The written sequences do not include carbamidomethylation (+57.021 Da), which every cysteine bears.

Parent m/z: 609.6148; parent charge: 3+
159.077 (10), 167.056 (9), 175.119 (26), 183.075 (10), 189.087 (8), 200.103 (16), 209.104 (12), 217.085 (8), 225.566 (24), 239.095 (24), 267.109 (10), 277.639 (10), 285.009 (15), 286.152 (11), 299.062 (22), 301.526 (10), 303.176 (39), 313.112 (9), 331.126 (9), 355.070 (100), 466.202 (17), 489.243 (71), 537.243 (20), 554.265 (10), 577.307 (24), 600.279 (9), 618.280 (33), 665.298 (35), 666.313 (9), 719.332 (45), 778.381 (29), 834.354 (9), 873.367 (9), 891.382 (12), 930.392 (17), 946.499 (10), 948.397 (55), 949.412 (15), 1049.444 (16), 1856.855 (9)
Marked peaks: internal TG = 159.077; y1 = 175.119; b2-NH3 = 183.075; b2 = 200.103; internal HA = 209.104; internal EH = 267.109; y2-NH3 = 286.152; y2 = 303.176; internal TGGD = 331.126; b4 = 466.202; y4 = 489.243; b5 = 537.243; y5-H2O = 600.279; y5 = 618.280; b6 = 665.298; y6 = 719.332; b7 = 778.381; y7 = 834.354; y8-H2O = 873.367; y8 = 891.382; y9-H2O = 930.392; y9 = 948.397; y10 = 1049.444
Plausible peptides: {"AQEHAQLTGGDTEGEQR": "very high"}
Modified residues: none | Chemical formula: C72H115N25O31 | Calculated monoisotopic mass: 1825.8191 Da | Precursor error: +1.9 ppm | Share of listed intensity explained: 62% | Residues the ladder does not order: A1-Q2, E3-H4, G14-E15

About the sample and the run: The origin of the sample is Streptomyces peucetius subsp. caesius. The proteins underwent trypsin digestion. Which instrument and fragmentation? Q Exactive HF and HCD.